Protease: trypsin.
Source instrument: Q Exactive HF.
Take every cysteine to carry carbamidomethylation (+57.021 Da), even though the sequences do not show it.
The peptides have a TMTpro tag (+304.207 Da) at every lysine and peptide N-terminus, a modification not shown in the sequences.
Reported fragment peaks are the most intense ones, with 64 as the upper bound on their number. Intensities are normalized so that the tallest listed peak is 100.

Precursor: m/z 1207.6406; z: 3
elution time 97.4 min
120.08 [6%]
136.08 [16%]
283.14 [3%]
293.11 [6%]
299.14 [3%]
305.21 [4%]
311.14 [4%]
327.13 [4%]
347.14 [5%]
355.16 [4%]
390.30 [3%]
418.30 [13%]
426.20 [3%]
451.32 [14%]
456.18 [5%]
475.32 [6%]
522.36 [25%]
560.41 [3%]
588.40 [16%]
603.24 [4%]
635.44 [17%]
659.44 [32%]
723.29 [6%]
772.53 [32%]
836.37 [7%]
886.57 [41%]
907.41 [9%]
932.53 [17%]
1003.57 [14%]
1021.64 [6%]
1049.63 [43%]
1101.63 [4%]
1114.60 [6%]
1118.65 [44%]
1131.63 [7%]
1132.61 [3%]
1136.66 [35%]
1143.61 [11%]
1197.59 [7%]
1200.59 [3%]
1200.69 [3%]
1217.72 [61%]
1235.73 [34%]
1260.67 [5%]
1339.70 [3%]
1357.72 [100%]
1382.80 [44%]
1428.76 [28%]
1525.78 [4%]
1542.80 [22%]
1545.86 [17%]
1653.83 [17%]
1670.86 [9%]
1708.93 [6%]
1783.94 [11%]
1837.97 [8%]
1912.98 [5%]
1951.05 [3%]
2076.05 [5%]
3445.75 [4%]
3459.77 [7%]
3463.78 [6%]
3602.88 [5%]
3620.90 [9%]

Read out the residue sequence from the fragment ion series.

Neutral precursor mass: 3619.900 Da, from m/z 1207.6406 at charge 3+.

y ions: C-terminus first, starting mass water plus a proton (19.018):
y1 451.32: +432.30 = K(+304.21)
y2 522.36: +71.04 = A
y3 635.44: +113.08 = L/I
y5 932.53: +297.09 = possibly C(+57.02) + H
y6 1003.57: +71.04 = A
y7 1131.63: +128.06 = Q
y8 1260.67: +129.04 = E
y9 1357.72: +97.05 = P
y10 1428.76: +71.04 = A
y11 1542.80: +114.04 = N
y12 1670.86: +128.06 = Q
y13 1783.94: +113.08 = L/I
y14 1912.98: +129.04 = E
y15 2076.05: +163.07 = Y
Gap between the last y ion and the whole peptide (MH+): 1544.86 = a stretch of undetermined residues

b series from the N-terminal end, starting value H+ (1.007):
b1 418.30: +417.29 = L/I with the terminal +304.21
b2 475.32: +57.02 = G
b3 588.40: +113.08 = L/I
b4 659.44: +71.04 = A
b5 772.53: +113.09 = L/I
b6 886.57: +114.04 = N
b7 1049.63: +163.06 = Y
b8 1136.66: +87.03 = S
b9 1235.73: +99.07 = V
b10 1382.80: +147.07 = F
b11 1545.86: +163.06 = Y
b12 1708.93: +163.07 = Y
b13 1837.97: +129.04 = E
b14 1951.05: +113.08 = L/I

Sequence with mass gaps: LGLALNYSVFYYELQNAPEQA{297.09}LAK. I and L are not distinguished.

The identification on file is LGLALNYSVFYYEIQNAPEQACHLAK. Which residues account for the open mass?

The gap of 297.09 is C(cam)H, calculated 297.090.
Total: 3619.899 Da calculated, 3619.900 Da from the precursor.

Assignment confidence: very strong
What each peak is: y9 1357.72 | b9-H2O 1217.72 | b10 1382.80 | b8-H2O 1118.65 | b7 1049.63 | b6 886.57 | b8 1136.66 | b9 1235.73 | b5 772.53 | b4 659.44 | y10 1428.76 | y2 522.36 | y11 1542.80 | b11 1545.86 | y3 635.44 | y5 932.53 | y12-NH3 1653.83 | b3 588.40 | imm Y 136.08 | y1 451.32 | y6 1003.57 | b1 418.30 | y13 1783.94 | prec 3620.90 | y12 1670.86 | b13 1837.97 | y7 1131.63 | b12 1708.93 | y7-NH3 1114.60 | imm F 120.08 | b2 475.32 | internal-PEQACH 723.29 | internal-YE 293.11 | a7 1021.64 | y15 2076.05 | y14 1912.98 | internal-YYE 456.18 | y8 1260.67 | internal-FY 311.14 | internal-FYYE 603.24 | internal-PEQ 355.16 | y11-NH3 1525.78 | tag ion 305.21 | internal-YY 327.13 | a3 560.41 | y9-H2O 1339.70 | a1 390.30 | internal-FY-CO 283.14 | internal-YY-CO 299.14 | b14 1951.05 | internal-APEQ 426.20